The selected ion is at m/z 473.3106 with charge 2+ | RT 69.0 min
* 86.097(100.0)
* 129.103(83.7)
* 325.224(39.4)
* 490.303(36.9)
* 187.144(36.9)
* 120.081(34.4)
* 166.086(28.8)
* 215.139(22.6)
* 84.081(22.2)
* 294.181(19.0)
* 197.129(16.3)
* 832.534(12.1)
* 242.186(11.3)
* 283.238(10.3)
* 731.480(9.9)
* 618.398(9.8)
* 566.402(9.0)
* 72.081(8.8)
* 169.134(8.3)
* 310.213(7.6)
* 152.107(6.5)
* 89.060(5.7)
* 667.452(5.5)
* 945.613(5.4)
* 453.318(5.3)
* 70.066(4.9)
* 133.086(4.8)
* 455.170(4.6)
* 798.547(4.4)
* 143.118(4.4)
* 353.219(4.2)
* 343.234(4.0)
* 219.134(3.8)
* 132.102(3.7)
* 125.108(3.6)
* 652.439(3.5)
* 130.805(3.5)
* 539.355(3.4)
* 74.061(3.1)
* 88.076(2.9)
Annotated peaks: 70.066 -> immonium P, 72.081 -> immonium V, 74.061 -> immonium T, 84.081 -> immonium K-NH3, 86.097 -> immonium L/I, 120.081 -> immonium F, 166.086 -> y1, 187.144 -> a2, 197.129 -> b2-H2O, 215.139 -> b2, 242.186 -> int LK, 294.181 -> y2, 310.213 -> b3-H2O, 325.224 -> int KPV, 343.234 -> int TLK, 453.318 -> int KPVK, 490.303 -> y4, 618.398 -> y5, 652.439 -> b6, 731.480 -> y6, 832.534 -> y7, 945.613 -> parent
Plausible peptides:
* LTLKPVKF (99%)
Theoretical neutral mass: 944.6059 Da
Precursor error: +0.8 ppm
Matched intensity: 72%
Backbone bonds with an ion: 6 of 7
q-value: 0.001
Protein: Eukaryotic translation initiation factor 3 subunit M (EIF3M, Q7L2H7)
Position in protein: 224-231
Precursor neutral mass: 944.607 Da

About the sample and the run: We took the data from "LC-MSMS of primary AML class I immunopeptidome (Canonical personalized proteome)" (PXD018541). The biological source of the sample is Homo sapiens. About 98 million thawed leukemic blasts were snap-frozen. MHC class I peptides were immunopurified and analysed by label-free LC-MS/MS on a Q Exactive HF, mostly in two technical replicates per sample. The sample: material: leukemic blasts; clinical group: acute myeloid leukemia; extract: MHC class I peptides. Note that the peptides were measured with no protease digestion. Run on Q Exactive HF.